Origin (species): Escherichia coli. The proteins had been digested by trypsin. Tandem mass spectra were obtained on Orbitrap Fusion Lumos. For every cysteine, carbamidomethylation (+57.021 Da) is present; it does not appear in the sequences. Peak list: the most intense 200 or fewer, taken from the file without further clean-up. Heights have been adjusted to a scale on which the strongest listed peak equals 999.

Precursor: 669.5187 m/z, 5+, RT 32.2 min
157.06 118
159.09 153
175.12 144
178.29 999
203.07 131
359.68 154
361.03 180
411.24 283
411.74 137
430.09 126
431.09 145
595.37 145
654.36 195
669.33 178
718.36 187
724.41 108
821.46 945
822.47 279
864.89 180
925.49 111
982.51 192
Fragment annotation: 175.12 [y1] | 203.07 [b2] | 411.24 [y7(2+)] | 411.74 [y7(2+)+i] | 595.37 [y5] | 724.41 [y6] | 821.46 [y7] | 822.47 [y7+i]
Putative peptide: SDTNYAVIYDLHSHTTASDGCLTPEALVHR (confidence 0.60) / other (confidence 0.40)